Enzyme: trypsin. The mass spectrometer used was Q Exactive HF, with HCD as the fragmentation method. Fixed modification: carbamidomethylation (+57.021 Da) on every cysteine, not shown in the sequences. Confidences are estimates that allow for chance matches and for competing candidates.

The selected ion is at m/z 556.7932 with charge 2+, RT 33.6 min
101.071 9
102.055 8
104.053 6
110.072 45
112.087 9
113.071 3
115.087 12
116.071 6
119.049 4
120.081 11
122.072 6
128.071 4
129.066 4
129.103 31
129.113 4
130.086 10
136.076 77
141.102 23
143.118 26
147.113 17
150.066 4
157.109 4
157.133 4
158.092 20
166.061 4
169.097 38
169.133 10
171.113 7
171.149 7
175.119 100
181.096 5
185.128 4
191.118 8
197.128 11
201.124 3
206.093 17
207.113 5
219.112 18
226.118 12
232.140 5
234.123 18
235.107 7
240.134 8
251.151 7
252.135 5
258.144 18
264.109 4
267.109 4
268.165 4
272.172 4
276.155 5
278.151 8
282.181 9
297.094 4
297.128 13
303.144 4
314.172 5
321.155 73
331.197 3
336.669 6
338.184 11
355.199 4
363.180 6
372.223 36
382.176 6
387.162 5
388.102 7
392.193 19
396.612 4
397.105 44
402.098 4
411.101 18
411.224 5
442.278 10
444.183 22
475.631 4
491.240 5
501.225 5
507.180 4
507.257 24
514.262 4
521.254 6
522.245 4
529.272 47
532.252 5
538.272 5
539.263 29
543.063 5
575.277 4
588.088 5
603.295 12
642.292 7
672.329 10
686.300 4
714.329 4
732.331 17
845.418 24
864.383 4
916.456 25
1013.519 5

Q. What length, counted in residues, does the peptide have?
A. A total of 10 residues.

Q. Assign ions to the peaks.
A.
147.113 y1 +K
372.223 y3 +PQ
532.252 y4 +C
603.295 y5 +A
732.331 y6 +E
845.418 y7 +L
916.456 y8 +A
1013.519 y9 +P
507.257 y9++
197.128 b2 +VP
268.165 b3 +A
129.103 y1-H2O
130.086 y1-NH3
258.144 y2-NH3
355.199 y3-NH3
714.329 y6-H2O
169.133 a2
101.071 immonium Q
102.055 immonium E

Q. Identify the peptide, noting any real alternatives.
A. VPALEACPQK
Confidence: almost certain, 99%

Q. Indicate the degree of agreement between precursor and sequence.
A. The calculated m/z equals 556.7921; accordingly, the error equals +2.0 ppm.

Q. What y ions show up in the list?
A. y1, y3, y4, y5, y6, y7, y8 and y9.

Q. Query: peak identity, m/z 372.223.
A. m/z 372.223 is due to y3, that is, the last 3 residues (PQK), charge 1+.

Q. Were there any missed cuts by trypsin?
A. Count: 0.